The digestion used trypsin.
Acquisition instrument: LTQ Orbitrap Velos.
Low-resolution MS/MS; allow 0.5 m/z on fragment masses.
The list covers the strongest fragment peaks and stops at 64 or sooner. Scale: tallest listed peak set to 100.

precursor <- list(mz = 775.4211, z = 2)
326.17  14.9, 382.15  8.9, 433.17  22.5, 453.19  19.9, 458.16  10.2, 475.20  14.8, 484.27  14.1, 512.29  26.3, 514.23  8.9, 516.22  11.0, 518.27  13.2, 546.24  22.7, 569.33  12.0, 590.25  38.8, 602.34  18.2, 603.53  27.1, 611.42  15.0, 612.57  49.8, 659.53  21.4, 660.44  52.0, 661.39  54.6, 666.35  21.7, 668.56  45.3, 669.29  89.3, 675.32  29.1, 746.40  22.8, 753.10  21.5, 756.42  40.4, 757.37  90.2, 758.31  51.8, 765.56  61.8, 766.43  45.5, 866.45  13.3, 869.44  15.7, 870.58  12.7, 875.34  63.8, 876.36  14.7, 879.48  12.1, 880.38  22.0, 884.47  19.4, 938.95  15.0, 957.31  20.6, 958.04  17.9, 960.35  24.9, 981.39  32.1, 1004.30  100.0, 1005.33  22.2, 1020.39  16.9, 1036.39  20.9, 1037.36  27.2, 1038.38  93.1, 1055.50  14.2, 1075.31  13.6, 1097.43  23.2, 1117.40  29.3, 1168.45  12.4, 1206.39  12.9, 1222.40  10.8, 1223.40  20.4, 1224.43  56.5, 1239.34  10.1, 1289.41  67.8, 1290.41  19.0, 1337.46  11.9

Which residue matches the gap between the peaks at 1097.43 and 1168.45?
Spacing 71.02 -> alanine (A), residue mass 71.04.

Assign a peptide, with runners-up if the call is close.
LVIWGTDVNVAAC[+57.0215]K[+4.0251]
Confidence in the match: 99%

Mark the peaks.
ion	m/z
y10	1038.38
y12^2+	669.29
y7	765.56
y11	1224.43
y11^2+	612.57
y9	981.39
b4	512.29
b10	1097.43
y8	880.38
y6	666.35
y4	453.19
b8	884.47
y10-18	1020.39
b3	326.17
a4	484.27
b8-18	866.45
y11-18	1206.39
b11	1168.45
b5	569.33
y12	1337.46
y3	382.15

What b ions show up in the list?
b3, b4, b5, b8, b10 and b11.

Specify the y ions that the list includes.
y3, y4, y6, y7, y8, y9, y10, y11 and y12.

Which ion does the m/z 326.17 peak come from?
The ion b3 accounts for m/z 326.17: the first 3 residues (LVI), charge 1+.